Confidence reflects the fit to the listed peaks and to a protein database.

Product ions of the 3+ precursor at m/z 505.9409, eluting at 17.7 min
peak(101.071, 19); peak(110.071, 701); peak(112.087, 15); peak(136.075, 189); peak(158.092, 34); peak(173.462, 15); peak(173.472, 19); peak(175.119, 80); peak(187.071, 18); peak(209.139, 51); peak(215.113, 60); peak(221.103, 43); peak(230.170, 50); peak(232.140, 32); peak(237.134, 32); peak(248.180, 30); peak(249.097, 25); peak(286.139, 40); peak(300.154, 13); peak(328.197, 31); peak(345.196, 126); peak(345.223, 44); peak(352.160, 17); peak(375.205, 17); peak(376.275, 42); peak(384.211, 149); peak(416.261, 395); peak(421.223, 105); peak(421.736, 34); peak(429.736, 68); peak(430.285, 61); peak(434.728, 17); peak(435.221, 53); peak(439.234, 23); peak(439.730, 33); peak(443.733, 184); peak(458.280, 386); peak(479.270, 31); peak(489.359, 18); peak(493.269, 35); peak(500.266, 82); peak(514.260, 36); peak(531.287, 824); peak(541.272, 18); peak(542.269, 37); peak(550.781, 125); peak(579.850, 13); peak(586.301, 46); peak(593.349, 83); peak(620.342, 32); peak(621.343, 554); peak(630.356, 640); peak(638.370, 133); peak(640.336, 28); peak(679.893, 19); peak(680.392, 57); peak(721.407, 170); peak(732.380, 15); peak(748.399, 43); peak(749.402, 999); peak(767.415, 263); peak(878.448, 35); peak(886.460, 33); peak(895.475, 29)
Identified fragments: 175.12 [y1+] | 232.14 [y2+] | 345.22 [y3+] | 416.26 [y4+] | 531.29 [y5+] | 630.36 [y6+] | 767.42 [y7+] | 384.21 [y7++] | 895.48 [y8+] | 345.20 [b1+] | 458.28 [b2+] | 621.34 [b3+] | 749.40 [b4+] | 886.46 [b5+] | 443.73 [b5++] | 493.27 [b6++] | 550.78 [b7++] | 586.30 [b8++] | 158.09 [y1-NH3+] | 215.11 [y2-NH3+] | 328.20 [y3-NH3+] | 514.26 [y5-NH3+] | 375.21 [y7-H2O++] | 878.45 [y8-NH3+] | 439.23 [y8-H2O++] | 439.73 [y8-NH3++] | 732.38 [b4-NH3+] | 434.73 [b5-H2O++] | 435.22 [b5-NH3++] | 542.27 [b7-NH3++] | 430.29 [a2+] | 593.35 [a3+] | 721.41 [a4+] | 500.27 [parent-NH3+++] | 187.07 [int(DA)] | 209.14 [int(HV-CO)] | 237.13 [int(HV)] | 286.14 [int(VDA)] | 300.15 [int(DAL)] | 352.16 [int(HVD)] | 101.07 [imm. Q] | 110.07 [imm. H] | 112.09 [imm. R-NH3] | 136.08 [imm. Y] | 230.17 [whole tag]
Putative IDs:
* [+229.1629]-DLYQHVDALGR: 99%
Theoretical neutral mass: 1514.8044 Da; Backbone bonds with an ion: 10 of 10; Protein match: Amine oxidase domain-containing protein (CTHT_0057670, G0SCL6); Organism: Chaetomium thermophilum; Order not fixed by the main ion series: none

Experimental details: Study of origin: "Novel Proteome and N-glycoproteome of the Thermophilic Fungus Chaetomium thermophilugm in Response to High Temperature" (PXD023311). This one is from Thermochaetoides thermophila. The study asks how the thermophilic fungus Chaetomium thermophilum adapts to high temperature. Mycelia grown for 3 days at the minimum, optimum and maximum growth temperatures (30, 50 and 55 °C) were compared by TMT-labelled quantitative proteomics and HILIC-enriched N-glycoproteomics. Conditions of this sample: strain: CGMCC 3.17990; material: mycelium; medium: CCM medium; time: 3 days growth; temperature: 30, 50 and 55 °C mixed in one TMT set; fraction: 1. Enzymatic digestion was performed using trypsin. Measured on Q Exactive Plus (HCD).